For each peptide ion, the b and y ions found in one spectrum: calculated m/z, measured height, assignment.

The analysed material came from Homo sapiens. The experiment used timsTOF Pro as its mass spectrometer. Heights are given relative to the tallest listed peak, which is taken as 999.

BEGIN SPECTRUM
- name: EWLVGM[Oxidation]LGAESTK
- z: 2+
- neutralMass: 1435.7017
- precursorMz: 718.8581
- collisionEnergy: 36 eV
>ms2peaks
316.129 [999] "b2"
335.193 [54] "y3"
429.213 [541] "b3"
464.235 [439] "y4"
528.282 [312] "b4"
535.272 [317] "y5"
585.303 [156] "b5"
592.294 [443] "y6"
705.378 [253] "y7"
732.339 [210] "b6"
845.423 [234] "b7"
852.413 [327] "y8"
909.435 [468] "y9"
973.481 [200] "b9"
1008.503 [395] "y10"
1121.587 [244] "y11"
END SPECTRUM

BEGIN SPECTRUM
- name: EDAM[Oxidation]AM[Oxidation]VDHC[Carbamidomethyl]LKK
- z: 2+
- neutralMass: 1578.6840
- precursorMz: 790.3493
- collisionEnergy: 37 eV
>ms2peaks
275.208 [510] "y2"
316.114 [541] "b3"
388.292 [489] "y3"
463.149 [458] "b4"
534.186 [500] "b5"
548.323 [999] "y4"
685.381 [416] "y5"
800.408 [770] "y6"
895.317 [281] "b8"
899.477 [395] "y7"
1032.376 [104] "b9"
1046.512 [114] "y8"
1117.549 [281] "y9"
1192.407 [572] "b10"
END SPECTRUM

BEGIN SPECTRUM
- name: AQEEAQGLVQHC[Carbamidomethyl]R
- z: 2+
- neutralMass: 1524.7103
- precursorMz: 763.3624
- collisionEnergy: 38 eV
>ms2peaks
329.146 [410] "b3"
335.150 [147] "y2"
458.188 [320] "b4"
472.209 [391] "y3"
529.225 [160] "b5"
600.267 [999] "y4"
657.284 [250] "b6"
699.336 [199] "y5"
812.420 [307] "y6"
827.389 [429] "b8"
869.441 [455] "y7"
926.458 [263] "b9"
997.500 [243] "y8"
1054.516 [282] "b10"
1068.537 [275] "y9"
1191.575 [307] "b11"
1326.622 [340] "y11"
1351.606 [340] "b12"
END SPECTRUM

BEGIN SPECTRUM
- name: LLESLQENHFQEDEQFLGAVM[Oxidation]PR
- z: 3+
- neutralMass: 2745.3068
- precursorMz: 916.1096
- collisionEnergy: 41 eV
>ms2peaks
272.172 [281] "y2"
356.218 [354] "b3"
419.207 [258] "y3"
443.250 [326] "b4"
518.276 [443] "y4"
556.334 [292] "b5"
589.313 [281] "y5"
606.306 [123] "b10^2+"
646.334 [999] "y6"
684.393 [62] "b6"
759.418 [359] "y7"
792.370 [382] "b13^2+"
813.435 [387] "b7"
856.892 [348] "b14^2+"
906.487 [573] "y8"
910.425 [298] "y15^2+"
920.921 [270] "b15^2+"
967.447 [337] "y16^2+"
994.455 [303] "b16^2+"
1034.545 [56] "y9"
1064.537 [342] "b9"
1095.997 [337] "y18^2+"
1115.027 [191] "b19^2+"
1152.539 [62] "y19^2+"
1196.055 [241] "y20^2+"
1260.577 [354] "y21^2+"
1339.664 [247] "b11"
1407.657 [270] "y12"
END SPECTRUM

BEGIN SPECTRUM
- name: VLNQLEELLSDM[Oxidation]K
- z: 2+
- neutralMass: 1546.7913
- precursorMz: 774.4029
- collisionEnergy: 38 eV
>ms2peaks
213.160 [333] "b2"
294.148 [503] "y2"
327.203 [243] "b3"
409.175 [235] "y3"
455.261 [536] "b4"
496.207 [999] "y4"
568.345 [257] "b5"
609.291 [416] "y5"
697.388 [152] "b6"
722.375 [680] "y6"
826.430 [257] "b7"
851.418 [214] "y7"
939.515 [47] "b8"
980.461 [384] "y8"
1052.599 [90] "b9"
1093.545 [282] "y9"
1139.631 [170] "b10"
1221.603 [159] "y10"
1335.646 [109] "y11"
END SPECTRUM

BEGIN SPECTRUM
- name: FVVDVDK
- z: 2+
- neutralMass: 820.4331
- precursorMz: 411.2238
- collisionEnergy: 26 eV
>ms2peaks
262.140 [583] "y2"
361.208 [230] "y3"
461.239 [268] "b4"
476.235 [371] "y4"
575.304 [999] "y5"
674.372 [278] "y6"
END SPECTRUM

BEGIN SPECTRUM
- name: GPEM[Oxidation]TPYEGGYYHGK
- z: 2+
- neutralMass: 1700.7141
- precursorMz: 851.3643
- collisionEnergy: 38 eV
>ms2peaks
341.193 [207] "y3"
431.159 [622] "b4"
504.257 [300] "y4"
532.207 [999] "b5"
667.320 [500] "y5"
724.341 [169] "y6"
781.363 [507] "y7"
910.405 [85] "y8"
921.366 [184] "b8"
1073.469 [384] "y9"
1170.521 [223] "y10"
1198.472 [292] "b11"
1271.569 [77] "y11"
END SPECTRUM

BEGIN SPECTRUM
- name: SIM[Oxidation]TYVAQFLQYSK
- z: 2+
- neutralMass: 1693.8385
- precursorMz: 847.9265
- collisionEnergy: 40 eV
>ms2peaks
348.159 [444] "b3"
397.208 [365] "y3"
449.206 [444] "b4"
525.267 [349] "y4"
612.270 [396] "b5"
638.351 [365] "y5"
711.338 [166] "b6"
782.375 [404] "b7"
785.419 [452] "y6"
910.434 [190] "b8"
913.478 [420] "y7"
984.515 [864] "y8"
1057.502 [198] "b9"
1083.583 [999] "y9"
1246.647 [79] "y10"
1347.694 [301] "y11"
1494.730 [357] "y12"
END SPECTRUM